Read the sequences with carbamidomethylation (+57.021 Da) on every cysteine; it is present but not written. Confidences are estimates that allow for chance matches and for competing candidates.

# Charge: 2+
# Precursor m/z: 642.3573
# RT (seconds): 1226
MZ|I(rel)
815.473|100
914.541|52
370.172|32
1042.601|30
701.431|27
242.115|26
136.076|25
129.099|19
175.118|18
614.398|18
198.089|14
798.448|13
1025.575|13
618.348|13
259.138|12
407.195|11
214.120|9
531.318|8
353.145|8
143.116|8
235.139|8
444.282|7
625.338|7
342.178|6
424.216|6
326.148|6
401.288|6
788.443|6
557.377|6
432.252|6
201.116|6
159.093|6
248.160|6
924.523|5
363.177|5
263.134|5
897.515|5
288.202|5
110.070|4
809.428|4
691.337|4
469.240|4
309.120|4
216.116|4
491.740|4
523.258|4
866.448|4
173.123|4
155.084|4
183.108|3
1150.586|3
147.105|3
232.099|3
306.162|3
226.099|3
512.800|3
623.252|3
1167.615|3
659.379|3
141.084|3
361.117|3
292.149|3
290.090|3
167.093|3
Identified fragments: 175.118 (y1 +R), 288.202 (y2 +L), 401.288 (y3 +L), 557.377 (y5 +GV), 614.398 (y6 +G), 701.431 (y7 +S), 815.473 (y8 +N), 914.541 (y9 +V), 1042.601 (y10 +Q), 242.115 (b2 +(+26.02)-TN), 370.172 (b3 +Q), 469.240 (b4 +V), 798.448 (y8-NH3), 897.515 (y9-NH3), 1025.575 (y10-NH3), 512.800 (y10-H2O²⁺), 353.145 (b3-NH3), 214.120 (a2), 342.178 (a3)
Shortlist:
  (+26.02)-TNQVNSGGVLLR (prob. 0.75)
  other (prob. 0.25)

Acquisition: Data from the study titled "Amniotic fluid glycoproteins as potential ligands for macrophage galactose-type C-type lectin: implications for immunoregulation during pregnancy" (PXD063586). Source organism: Homo sapiens. Conditions of this sample: material: amniotic fluid. The digesting enzyme was trypsin. The instrument was Orbitrap Exploris 480.